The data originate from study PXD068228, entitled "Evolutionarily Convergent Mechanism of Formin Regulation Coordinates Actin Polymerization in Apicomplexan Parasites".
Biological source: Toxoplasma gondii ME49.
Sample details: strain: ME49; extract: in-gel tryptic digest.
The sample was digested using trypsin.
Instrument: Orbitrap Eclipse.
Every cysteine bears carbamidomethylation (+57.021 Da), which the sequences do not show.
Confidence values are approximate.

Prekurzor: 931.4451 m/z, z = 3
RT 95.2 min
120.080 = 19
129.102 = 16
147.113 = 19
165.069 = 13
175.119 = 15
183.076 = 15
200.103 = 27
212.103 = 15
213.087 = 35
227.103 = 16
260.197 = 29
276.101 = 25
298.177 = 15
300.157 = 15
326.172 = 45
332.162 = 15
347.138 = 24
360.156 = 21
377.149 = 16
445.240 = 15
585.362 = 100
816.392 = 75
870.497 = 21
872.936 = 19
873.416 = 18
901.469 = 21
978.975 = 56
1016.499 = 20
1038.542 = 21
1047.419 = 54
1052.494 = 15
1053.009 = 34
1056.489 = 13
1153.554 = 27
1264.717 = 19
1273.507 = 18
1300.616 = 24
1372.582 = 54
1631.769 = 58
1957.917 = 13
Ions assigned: 147.11 [y1 +K]; 260.20 [y2 +I]; 585.36 [y5 +PEV]; 901.47 [y9]; 1016.50 [y10 +D]; 1153.55 [y11 +H]; 1300.62 [y12 +F]; 1631.77 [y15 +PAY]; 816.39 [y15++]; 872.94 [y16++ +I]; 978.98 [y18++ +PD]; 1052.49 [y19++ +F]; 200.10 [b2 +AQ]; 347.14 [b3 +M[Oxidation]]; 129.10 [y1-H2O]; 183.08 [b2-NH3]; 213.09 [PD internal]; 227.10 [PE internal]; 276.10 [QM[Oxidation] internal]; 326.17 [PDI internal]; 332.16 [PAY internal]; 360.16 [FPD internal]; 377.15 [M[Oxidation]QT internal]; 120.08 [imm(F)]
Top hit: AQM[Oxidation]QTLFPDIPAYFHDSGGDPEVIK
Estimated probability: 0.99
Other contenders: n/a
Modifications: oxidation on M3 | Calculated mass: 2791.3163 Da | Intensity explained: 68% | Bonds covered: 13 of 24 | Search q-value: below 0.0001 | Order not shown by the fragments: A1-Q2, Q4-L6, P8-D9, P11-Y13, S17-D20, P21-V23